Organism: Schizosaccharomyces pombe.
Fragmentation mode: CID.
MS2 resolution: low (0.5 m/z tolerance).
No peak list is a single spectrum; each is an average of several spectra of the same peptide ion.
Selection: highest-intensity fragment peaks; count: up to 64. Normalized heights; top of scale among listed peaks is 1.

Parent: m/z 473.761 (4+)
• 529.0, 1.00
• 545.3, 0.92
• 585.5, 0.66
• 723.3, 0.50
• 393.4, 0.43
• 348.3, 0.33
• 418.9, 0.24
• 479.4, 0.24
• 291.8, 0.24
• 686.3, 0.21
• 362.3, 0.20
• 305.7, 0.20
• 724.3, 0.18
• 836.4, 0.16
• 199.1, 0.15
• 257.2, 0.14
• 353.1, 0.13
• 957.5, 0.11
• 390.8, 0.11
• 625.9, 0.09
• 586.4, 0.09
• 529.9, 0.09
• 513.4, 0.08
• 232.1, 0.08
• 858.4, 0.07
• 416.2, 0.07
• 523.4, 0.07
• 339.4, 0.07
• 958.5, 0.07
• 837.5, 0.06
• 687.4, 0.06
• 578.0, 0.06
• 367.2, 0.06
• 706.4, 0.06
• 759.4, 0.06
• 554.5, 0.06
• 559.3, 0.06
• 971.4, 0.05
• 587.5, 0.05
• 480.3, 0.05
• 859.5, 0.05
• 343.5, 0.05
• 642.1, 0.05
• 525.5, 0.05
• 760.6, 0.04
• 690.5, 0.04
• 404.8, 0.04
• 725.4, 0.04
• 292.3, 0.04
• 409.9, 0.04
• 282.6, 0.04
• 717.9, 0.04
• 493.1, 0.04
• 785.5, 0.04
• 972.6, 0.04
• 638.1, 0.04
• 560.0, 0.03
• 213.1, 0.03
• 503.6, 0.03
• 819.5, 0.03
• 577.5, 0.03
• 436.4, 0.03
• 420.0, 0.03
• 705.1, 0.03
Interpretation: EKNEQKLSVNLISSFR [0.95]
Modifications: none | Molecular formula: C82H138N24O27 | Calculated mass: 1891.0163 Da | Bonds covered: 3 of 15 | Source protein: Uncharacterized protein C3H1.02c (SPAC3H1.02c, Q10068) | Residues: 496-511
Peak annotations:
• 529.0, 1.00 (b_9++)
• 545.3, 0.92 (?)
• 585.5, 0.66 (b_10++)
• 723.3, 0.50 (?)
• 393.4, 0.43 (?)
• 348.3, 0.33 (?)
• 418.9, 0.24 (y_7++)
• 479.4, 0.24 (b_8++)
• 291.8, 0.24 (?)
• 686.3, 0.21 (?)
• 362.3, 0.20 (?)
• 305.7, 0.20 (?)
• 724.3, 0.18 (?)
• 836.4, 0.16 (y_7)
• 199.1, 0.15 (?)
• 257.2, 0.14 (?)
• 353.1, 0.13 (b_9+++)
• 957.5, 0.11 (b_8)
• 390.8, 0.11 (?)
• 625.9, 0.09 (?)
• 586.4, 0.09 (?)
• 529.9, 0.09 (?)
• 513.4, 0.08 (?)
• 232.1, 0.08 (?)
• 858.4, 0.07 (?)
• 416.2, 0.07 (?)
• 523.4, 0.07 (?)
• 339.4, 0.07 (?)
• 958.5, 0.07 (b_8 M+1)
• 837.5, 0.06 (y_7 M+1)
• 687.4, 0.06 (?)
• 578.0, 0.06 (?)
• 367.2, 0.06 (?)
• 706.4, 0.06 (?)
• 759.4, 0.06 (?)
• 554.5, 0.06 (?)
• 559.3, 0.06 (?)
• 971.4, 0.05 (?)
• 587.5, 0.05 (?)
• 480.3, 0.05 (?)
• 859.5, 0.05 (?)
• 343.5, 0.05 (?)
• 642.1, 0.05 (?)
• 525.5, 0.05 (?)
• 760.6, 0.04 (?)
• 690.5, 0.04 (?)
• 404.8, 0.04 (?)
• 725.4, 0.04 (?)
• 292.3, 0.04 (?)
• 409.9, 0.04 (?)
• 282.6, 0.04 (?)
• 717.9, 0.04 (?)
• 493.1, 0.04 (?)
• 785.5, 0.04 (?)
• 972.6, 0.04 (?)
• 638.1, 0.04 (?)
• 560.0, 0.03 (?)
• 213.1, 0.03 (?)
• 503.6, 0.03 (?)
• 819.5, 0.03 (?)
• 577.5, 0.03 (?)
• 436.4, 0.03 (?)
• 420.0, 0.03 (?)
• 705.1, 0.03 (?)